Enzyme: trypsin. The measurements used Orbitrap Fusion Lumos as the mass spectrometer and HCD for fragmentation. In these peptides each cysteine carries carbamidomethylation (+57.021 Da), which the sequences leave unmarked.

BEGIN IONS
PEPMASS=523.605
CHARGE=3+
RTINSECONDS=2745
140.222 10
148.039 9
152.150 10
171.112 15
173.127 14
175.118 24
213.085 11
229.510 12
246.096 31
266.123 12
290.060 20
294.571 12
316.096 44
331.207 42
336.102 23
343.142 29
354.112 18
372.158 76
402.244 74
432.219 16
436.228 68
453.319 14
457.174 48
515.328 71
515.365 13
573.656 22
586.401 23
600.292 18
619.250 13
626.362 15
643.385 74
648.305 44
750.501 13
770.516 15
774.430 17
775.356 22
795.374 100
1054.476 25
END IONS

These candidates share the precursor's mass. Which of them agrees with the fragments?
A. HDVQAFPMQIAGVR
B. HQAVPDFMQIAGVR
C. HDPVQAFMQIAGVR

The answer is B. How many b and y ions match? 9 for A, 11 for B and 9 for C.

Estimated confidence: 99%
Ions assigned: 175.118: y1 +R; 331.207: y3 +GV; 402.244: y4 +A; 515.328: y5 +I; 643.385: y6 +Q; 774.430: y7 +M; 266.123: b2 +HQ; 436.228: b4 +AV; 648.305: b6 +PD; 795.374: b7 +F; 1054.476: b9 +MQ; 626.362: y6-NH3; 171.112: int AV; 213.085: int PD; 619.250: int PDFMQ